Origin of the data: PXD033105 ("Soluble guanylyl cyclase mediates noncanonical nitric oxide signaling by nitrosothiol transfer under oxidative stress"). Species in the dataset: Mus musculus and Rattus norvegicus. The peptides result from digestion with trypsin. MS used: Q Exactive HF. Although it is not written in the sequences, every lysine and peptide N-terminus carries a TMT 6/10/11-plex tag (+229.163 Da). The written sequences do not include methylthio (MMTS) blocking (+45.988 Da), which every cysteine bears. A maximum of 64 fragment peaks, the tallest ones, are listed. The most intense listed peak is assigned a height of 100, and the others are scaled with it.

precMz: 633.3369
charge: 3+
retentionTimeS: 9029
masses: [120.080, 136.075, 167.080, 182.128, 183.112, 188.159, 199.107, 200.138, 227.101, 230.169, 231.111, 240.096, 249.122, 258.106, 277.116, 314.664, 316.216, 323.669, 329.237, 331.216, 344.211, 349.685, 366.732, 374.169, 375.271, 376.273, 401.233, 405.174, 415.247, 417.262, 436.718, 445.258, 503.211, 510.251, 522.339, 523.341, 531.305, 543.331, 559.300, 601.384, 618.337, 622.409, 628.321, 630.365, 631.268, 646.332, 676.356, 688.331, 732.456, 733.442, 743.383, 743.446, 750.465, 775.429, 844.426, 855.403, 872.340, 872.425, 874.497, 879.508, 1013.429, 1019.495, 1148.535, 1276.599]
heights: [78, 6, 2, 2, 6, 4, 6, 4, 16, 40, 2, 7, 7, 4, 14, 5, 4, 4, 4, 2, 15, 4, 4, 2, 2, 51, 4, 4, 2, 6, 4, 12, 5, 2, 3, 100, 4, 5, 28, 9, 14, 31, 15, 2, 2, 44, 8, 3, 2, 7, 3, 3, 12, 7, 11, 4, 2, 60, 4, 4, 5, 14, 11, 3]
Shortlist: {"NTNSPEFEQVFK": "99%"}
Calculated monoisotopic mass: 1896.9987 Da; Intensity explained: 85%; Bonds covered: 11 of 11; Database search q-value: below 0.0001
Annotation: y1 (376.273); y2 (523.341); y3 (622.409); y4 (750.465); y5 (879.508); b1 (344.211); b2 (445.258); b3 (559.300); b4 (646.332); b5 (743.383); b6 (872.425); b7 (1019.495); b8 (1148.535); b9 (1276.599); y4-H2O (732.456); y4-NH3 (733.442); b4-H2O (628.321); b6-NH3 (855.403); a1 (316.216); a2 (417.262); a3 (531.305); a4 (618.337); a6 (844.426); internal PE-CO (199.107); internal PE (227.101); internal EQ-H2O (240.096); internal EF-CO (249.122); internal EQ (258.106); internal EF (277.116); internal PEF (374.169); internal FEQ (405.174); internal PEFE (503.211); internal PEFEQ (631.268); imm F (120.080); intact tag (230.169)